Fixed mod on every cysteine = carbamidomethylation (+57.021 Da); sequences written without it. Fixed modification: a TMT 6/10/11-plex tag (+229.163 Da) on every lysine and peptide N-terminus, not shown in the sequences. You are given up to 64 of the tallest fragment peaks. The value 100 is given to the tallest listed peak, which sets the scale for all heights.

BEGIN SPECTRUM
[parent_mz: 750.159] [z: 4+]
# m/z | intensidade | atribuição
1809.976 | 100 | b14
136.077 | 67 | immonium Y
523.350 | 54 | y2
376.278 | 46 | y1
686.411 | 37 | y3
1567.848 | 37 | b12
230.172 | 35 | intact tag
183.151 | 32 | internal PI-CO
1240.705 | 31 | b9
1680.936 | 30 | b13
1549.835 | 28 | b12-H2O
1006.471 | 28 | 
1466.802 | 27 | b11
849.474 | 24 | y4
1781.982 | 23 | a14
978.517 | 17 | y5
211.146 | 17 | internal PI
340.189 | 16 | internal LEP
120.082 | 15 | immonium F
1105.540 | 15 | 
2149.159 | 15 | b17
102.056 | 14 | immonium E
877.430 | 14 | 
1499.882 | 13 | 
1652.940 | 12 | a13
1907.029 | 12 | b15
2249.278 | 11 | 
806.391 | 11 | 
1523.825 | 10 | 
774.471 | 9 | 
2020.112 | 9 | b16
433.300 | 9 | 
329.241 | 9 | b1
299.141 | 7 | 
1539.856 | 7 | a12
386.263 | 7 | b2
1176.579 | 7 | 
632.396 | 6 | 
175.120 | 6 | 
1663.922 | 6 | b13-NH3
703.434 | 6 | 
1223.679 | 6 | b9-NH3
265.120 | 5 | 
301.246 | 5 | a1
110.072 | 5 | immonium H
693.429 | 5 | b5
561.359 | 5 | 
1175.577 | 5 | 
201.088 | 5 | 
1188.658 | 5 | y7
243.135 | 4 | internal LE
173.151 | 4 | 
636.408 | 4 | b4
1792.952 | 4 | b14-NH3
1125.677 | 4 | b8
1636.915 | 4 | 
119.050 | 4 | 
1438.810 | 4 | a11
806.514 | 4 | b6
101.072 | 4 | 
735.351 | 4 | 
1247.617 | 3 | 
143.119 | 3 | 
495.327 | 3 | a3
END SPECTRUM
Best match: VGHIGLYRDPETLEPIEYYFK
Confidence in the match: 0.99
Mods: only the fixed ones | Share of listed intensity explained: 80% | Source protein: Uracil phosphoribosyltransferase (upp, A0AAE5ZLC1) | Position in protein: 116-136 | Taxon: Cupriavidus necator | Neutral mass: 2996.607 Da | Residues the ladder does not order: H3-I4, Y7-R8, P10-E11

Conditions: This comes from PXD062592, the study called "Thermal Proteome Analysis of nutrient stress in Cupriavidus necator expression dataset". The sample originates from Cupriavidus necator H16. Conditions of this sample: strain: H16; material: cells. Protein cleavage by trypsin. The measurements were made on Q Exactive. The software merged each recognised isotope cluster into one peak at charge 1.